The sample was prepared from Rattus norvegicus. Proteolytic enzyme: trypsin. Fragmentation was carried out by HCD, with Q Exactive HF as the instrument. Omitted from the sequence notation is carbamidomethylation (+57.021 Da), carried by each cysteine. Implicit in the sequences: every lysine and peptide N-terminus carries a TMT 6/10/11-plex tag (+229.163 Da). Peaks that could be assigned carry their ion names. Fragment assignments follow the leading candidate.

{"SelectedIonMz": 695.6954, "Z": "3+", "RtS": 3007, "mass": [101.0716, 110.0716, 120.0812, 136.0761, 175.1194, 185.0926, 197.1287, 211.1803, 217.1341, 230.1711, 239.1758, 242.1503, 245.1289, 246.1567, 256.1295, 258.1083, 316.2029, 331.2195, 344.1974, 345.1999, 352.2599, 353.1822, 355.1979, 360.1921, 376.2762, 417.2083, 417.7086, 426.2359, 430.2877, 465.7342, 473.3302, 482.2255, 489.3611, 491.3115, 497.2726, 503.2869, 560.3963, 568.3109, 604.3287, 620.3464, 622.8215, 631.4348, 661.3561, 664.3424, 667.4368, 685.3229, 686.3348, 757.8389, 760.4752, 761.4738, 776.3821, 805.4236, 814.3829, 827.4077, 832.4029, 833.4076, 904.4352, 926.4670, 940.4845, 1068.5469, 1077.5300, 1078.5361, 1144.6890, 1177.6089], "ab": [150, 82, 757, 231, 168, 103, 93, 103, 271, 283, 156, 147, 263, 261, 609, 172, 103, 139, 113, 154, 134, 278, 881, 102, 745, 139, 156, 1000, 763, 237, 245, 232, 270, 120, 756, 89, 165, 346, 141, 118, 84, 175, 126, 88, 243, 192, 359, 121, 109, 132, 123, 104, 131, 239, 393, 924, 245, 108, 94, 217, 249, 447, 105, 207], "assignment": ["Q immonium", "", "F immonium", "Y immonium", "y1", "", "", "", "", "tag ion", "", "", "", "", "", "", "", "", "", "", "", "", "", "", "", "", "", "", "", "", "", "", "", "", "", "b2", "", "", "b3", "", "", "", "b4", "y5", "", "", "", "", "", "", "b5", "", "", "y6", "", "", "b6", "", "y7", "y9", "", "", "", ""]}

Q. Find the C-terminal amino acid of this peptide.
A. R, that is, arginine.

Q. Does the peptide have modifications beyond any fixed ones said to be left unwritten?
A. The answer is no.

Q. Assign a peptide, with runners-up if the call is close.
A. CITGDQLGALYQDFVR (confidence 0.99)

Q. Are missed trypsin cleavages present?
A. None were missed.

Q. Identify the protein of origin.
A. Gamma-enolase (Eno2, P07323), residues 270 to 285.

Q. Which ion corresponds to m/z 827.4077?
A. m/z 827.4077: y6, the last 6 residues (YQDFVR), charge 1+.